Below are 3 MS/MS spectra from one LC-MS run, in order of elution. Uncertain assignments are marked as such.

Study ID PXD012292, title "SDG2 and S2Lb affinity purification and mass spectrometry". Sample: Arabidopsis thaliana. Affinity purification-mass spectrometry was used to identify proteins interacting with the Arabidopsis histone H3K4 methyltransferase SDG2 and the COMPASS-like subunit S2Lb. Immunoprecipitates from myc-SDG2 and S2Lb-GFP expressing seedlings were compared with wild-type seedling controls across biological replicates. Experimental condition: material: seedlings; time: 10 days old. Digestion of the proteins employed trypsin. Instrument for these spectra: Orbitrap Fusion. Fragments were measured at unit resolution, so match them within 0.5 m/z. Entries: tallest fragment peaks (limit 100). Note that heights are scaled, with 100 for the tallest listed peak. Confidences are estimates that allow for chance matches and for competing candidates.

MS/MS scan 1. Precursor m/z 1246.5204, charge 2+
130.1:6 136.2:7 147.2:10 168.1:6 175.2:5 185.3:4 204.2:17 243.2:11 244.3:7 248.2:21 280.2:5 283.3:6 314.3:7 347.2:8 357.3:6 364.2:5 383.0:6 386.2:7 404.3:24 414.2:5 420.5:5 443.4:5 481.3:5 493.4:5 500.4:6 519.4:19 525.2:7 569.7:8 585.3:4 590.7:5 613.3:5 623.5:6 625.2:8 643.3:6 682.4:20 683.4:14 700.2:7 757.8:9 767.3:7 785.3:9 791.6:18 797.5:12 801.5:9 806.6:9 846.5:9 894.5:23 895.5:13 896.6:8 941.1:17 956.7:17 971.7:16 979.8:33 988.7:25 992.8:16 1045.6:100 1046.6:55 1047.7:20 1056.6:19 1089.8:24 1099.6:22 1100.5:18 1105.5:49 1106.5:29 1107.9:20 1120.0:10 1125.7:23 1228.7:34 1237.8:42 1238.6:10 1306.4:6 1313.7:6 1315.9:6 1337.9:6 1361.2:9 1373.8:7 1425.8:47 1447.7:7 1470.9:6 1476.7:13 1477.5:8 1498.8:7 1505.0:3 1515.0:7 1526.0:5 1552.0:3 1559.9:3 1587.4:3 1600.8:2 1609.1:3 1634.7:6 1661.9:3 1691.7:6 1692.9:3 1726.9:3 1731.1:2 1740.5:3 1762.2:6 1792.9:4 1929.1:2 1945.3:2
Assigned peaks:
y_1-NH3+	130.1
immonium Y	136.2
y_1+	147.2
b_2+	243.2
y_2+	248.2
b_3+	314.3
y_3+	347.2
y_4-H2O+	386.2
y_4+	404.3
a_4+	414.2
b_5-H2O+	481.3
y_5+	519.4
a_6+	585.3
b_6+	613.3
y_6+ or b_7-H2O+	682.4
b_7+	700.2
y_7+	797.5
b_8+	801.5
y_16++	846.5
a_11+ or y_19-H2O++	988.7
y_10+	1056.6
y_21++	1089.8
y_22++	1125.7
parent-H2O++	1237.8
y_13+	1476.7
y_13+ isotope	1477.5
y_15+	1634.7
y_16+	1691.7
y_16+ isotope	1692.9
Top candidate: LEAQGNSTGGTSW[Dioxidation]DDGSDYDGVTK
Estimated probability: 85%
Alternatives: anything else (15%)
Molecular formula: C101H150N28O46
Monoisotopic mass: 2491.0259 Da
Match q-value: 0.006
Protein match: Jacalin-related lectin 34 (JAL34, O04310)

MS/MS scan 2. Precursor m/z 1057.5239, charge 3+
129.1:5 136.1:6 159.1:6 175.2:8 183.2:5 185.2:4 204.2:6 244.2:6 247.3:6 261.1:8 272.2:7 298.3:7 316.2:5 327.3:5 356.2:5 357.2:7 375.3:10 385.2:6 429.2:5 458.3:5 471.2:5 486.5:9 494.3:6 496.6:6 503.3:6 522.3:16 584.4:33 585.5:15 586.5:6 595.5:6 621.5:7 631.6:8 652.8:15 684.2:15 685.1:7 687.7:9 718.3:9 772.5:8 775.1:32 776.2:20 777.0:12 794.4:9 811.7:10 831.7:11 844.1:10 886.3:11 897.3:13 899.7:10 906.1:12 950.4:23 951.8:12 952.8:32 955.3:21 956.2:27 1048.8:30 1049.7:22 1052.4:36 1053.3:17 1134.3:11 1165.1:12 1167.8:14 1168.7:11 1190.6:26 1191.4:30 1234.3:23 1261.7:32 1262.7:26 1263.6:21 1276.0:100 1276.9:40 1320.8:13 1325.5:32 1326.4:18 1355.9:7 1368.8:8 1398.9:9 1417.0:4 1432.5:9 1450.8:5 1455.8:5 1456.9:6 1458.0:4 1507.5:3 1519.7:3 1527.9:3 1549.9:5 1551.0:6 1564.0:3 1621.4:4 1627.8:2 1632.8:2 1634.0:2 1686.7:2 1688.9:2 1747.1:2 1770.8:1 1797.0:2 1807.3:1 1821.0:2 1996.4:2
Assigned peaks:
immonium Y	136.1
b_2+	159.1
y_1+	175.2
y_4++	244.2
y_2+	272.2
b_4-H2O+	357.2
b_4+	375.3
a_5+	494.3
b_5+	522.3
y_5+	584.4
y_5+ isotope	585.5
b_6+	621.5
y_11++	652.8
y_20+++	794.4
b_10-NH3+	1052.4
b_10-NH3+ isotope	1053.3
y_20++	1190.6
y_22++	1276.0
y_23++	1325.5
y_24++	1398.9
b_14+	1519.7
Top candidate: ASTDFVGLN[Deamidated]YYTSVFSNHLEKPDPSKPR
Estimated probability: 55%
Alternatives: ASTDFVGLNYYTSVFSN[Deamidated]HLEKPDPSKPR (20%); anything else (25%)

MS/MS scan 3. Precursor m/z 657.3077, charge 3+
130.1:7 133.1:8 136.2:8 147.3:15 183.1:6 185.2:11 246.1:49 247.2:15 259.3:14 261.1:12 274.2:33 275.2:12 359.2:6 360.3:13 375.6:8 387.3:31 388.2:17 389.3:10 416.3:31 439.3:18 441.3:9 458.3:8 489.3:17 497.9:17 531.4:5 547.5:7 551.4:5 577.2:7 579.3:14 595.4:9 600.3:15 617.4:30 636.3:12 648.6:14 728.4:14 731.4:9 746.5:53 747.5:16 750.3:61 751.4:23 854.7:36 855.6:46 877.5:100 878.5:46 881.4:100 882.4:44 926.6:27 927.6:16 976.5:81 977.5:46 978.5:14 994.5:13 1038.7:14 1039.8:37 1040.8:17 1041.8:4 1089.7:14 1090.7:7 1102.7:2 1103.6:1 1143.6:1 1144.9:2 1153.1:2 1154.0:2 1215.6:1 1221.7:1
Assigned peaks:
y_1-NH3+	130.1
immonium Y	136.2
y_1+	147.3
y_2+	246.1
a_2+	259.3
y_3+	360.3
b_3+	416.3
y_7++	439.3
b_7++	441.3
y_4+	489.3
b_8++	497.9
b_9++	547.5
a_4+	551.4
b_4+	579.3
y_5-NH3+	600.3
y_5+	617.4
b_5+	636.3
y_6-H2O+	728.4
y_6+	746.5
y_6+ isotope	747.5
b_6+	750.3
b_6+ isotope	751.4
y_7+	877.5
y_7+ isotope	878.5
b_7+	881.4
b_7+ isotope	882.4
y_8+	976.5
y_8+ isotope	977.5
b_8+	994.5
y_9+	1089.7
y_9+ isotope	1090.7
Top candidate: [Acetyl]-LMEYGNMLVMEQENVK
Estimated probability: 85%
Alternatives: anything else (15%)
Molecular formula: C84H136N20O28S3
Monoisotopic mass: 1968.8995 Da
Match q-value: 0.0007